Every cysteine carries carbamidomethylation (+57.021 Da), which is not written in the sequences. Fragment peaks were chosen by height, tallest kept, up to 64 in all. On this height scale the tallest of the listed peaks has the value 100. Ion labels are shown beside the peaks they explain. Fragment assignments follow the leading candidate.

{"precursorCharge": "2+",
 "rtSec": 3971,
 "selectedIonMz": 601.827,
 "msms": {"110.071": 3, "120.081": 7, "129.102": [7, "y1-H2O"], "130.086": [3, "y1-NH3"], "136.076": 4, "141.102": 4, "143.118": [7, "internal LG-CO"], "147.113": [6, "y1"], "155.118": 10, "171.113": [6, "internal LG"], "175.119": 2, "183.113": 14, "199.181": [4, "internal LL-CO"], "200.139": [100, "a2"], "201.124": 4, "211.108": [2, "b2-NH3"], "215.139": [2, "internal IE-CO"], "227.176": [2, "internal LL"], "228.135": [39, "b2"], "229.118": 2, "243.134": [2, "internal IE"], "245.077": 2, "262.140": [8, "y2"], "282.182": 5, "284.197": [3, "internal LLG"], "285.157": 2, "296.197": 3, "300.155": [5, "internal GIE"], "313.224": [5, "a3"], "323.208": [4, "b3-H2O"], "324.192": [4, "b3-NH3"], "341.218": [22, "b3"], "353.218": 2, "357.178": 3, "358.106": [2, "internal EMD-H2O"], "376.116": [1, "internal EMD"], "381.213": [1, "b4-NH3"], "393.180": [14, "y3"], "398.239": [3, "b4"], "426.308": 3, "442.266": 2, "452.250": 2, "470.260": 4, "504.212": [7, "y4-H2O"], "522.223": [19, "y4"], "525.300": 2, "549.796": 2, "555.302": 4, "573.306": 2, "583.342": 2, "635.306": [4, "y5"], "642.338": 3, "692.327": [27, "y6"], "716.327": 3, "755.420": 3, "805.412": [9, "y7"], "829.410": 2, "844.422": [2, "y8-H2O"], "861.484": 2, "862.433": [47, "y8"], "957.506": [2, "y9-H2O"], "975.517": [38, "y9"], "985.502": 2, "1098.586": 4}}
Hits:
  NLLGLGIEMDK | 0.99
Molecular formula: C52H91N13O17S | Share of listed intensity explained: 79% | Bonds covered: 9 of 10 | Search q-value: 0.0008 | Measured neutral mass: 1201.639 Da

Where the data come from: Enzyme: trypsin. Run on Orbitrap Exploris 480, fragmented with HCD.